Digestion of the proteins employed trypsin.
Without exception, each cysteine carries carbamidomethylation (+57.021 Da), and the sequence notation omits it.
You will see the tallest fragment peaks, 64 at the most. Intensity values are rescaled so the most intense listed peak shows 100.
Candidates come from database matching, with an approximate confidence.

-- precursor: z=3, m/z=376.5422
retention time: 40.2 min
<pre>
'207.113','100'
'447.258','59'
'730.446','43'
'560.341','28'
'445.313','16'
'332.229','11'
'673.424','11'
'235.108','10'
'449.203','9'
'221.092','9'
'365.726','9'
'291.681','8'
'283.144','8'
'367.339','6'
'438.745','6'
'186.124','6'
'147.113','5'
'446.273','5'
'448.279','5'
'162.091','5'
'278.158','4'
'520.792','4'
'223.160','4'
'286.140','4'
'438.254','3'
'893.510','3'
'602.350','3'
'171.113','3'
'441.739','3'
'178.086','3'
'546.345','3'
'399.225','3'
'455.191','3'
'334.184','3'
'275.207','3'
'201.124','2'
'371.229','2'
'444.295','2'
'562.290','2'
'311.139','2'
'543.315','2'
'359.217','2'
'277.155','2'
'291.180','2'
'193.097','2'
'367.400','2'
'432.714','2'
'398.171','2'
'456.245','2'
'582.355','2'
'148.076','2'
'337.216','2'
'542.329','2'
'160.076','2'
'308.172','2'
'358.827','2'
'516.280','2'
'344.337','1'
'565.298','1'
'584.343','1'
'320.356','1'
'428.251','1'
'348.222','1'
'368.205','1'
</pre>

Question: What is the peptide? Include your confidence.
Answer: SFYGLDLGKK (very high)

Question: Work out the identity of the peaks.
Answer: {"y1": 147.113, "int. GL": 171.113, "int. GK": 186.124, "int. YG-CO": 193.097, "a2": 207.113, "int. YG": 221.092, "y4++": 223.160, "b2": 235.108, "y2": 275.207, "int. FY-CO": 283.144, "int. GLD": 286.140, "int. FY": 311.139, "y3": 332.229, "y6++": 337.216, "y7++": 365.726, "b3": 398.171, "int. GLDL": 399.225, "y8-H2O++": 438.254, "y8-NH3++": 438.745, "y4": 445.313, "y8++": 447.258, "int. YGLD": 449.203, "b4": 455.191, "y9++": 520.792, "y5-H2O": 542.329, "y5-NH3": 543.315, "y5": 560.341, "y6": 673.424, "y7": 730.446, "y8": 893.510}